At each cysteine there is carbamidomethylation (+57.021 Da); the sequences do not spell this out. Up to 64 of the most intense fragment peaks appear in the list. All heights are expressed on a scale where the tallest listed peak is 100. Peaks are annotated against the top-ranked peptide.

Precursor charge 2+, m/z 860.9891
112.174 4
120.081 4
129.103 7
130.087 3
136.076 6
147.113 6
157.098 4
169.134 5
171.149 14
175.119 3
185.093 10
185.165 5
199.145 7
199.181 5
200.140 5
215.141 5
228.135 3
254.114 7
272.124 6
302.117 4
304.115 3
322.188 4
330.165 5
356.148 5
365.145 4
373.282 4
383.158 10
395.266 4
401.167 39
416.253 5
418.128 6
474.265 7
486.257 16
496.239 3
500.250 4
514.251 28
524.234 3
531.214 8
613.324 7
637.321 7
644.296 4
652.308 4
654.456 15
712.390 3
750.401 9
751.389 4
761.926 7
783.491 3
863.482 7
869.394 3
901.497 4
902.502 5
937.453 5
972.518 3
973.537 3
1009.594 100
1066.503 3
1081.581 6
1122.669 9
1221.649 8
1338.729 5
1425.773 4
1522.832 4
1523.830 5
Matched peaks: 147.113 -> y1, 373.282 -> y3, 654.456 -> y6, 783.491 -> y7, 1009.594 -> y9, 1122.669 -> y10, 1425.773 -> y13, 1522.832 -> y14, 761.926 -> y14²⁺, 199.145 -> b2, 712.390 -> b7, 129.103 -> y1-H2O, 130.087 -> y1-NH3, 171.149 -> a2, 254.114 -> internal PSS-H2O, 272.124 -> internal PSS, 304.115 -> internal SSE, 330.165 -> internal SEI, 356.148 -> internal PEE, 395.266 -> internal PAIL, 401.167 -> internal PSSE, 514.251 -> internal PSSEI, 524.234 -> internal PEEPA, 637.321 -> internal PEEPAI, 1523.830 -> y14 iso1
Hits: {"VVPSSEIPEEPAILIK": 0.99}
Molecular formula: C79H133N17O25
Theoretical neutral mass: 1719.9659 Da
Explained intensity: 58%
Bond coverage: 8 of 15
Precursor neutral mass: 1719.964 Da
Residues the ladder does not order: S4-E6, P8-E9, P11-I13

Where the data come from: The sample was digested using trypsin. Fragmented by HCD.